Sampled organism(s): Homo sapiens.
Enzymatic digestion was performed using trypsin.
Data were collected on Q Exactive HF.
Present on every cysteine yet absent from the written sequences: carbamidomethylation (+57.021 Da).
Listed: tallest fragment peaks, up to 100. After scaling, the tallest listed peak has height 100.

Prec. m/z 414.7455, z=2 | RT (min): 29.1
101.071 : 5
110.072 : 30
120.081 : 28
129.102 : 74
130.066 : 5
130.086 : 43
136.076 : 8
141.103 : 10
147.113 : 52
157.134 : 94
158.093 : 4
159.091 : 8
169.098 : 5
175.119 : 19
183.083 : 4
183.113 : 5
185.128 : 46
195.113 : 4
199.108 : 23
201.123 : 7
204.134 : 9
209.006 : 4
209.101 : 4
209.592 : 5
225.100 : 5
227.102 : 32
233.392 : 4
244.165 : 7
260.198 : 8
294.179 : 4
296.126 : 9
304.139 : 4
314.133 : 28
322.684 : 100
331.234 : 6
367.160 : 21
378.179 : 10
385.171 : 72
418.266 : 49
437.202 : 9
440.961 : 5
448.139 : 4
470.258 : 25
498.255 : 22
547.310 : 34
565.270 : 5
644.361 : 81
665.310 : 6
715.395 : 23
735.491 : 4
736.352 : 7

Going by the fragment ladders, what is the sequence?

A neutral mass of 827.476 Da follows from the precursor at m/z 414.7455 with charge 2+.

From the C-terminus, the y series, with water plus one proton (19.018) as its origin:
y1 147.113: +128.095 = K
y2 260.198: +113.085 = L/I
y3 331.234: +71.036 = A
y4 418.266: +87.032 = S
y5 547.310: +129.044 = E
y6 644.361: +97.051 = P
y7 715.395: +71.034 = A
Subtract the last y ion from the whole peptide (MH+): 113.09 = L/I

b series, N-terminal end first, starting from the mass of a proton (1.007):
b2 185.128: +184.121 = a gap (could be A + L/I, in either order)
b ion 498.255: +313.127 = a gap of unknown composition
Difference between MH+ less water and the last b ion: 312.22 = a gap consistent with R + R

So the match is IAPESAIK, and its mass works out to 827.475 Da. The ladders do not distinguish L from I.

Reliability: 0.90
Alternative assignments: IAPETAVK (0.05)
Fragment ions for the first candidate: y6++ 322.684 | a2 157.134 | y6 644.361 | y1-H2O 129.102 | int(APES) 385.171 | y1 147.113 | y4 418.266 | b2 185.128 | y1-NH3 130.086 | y5 547.310 | int(PE) 227.102 | int(PES) 314.133 | a5 470.258 | int(PE-CO) 199.108 | y7 715.395 | b5 498.255 | int(AP-CO) 141.103 | int(PES-H2O) 296.126 | y2 260.198 | y4-NH3++ 201.123 | y3 331.234 | int(AP) 169.098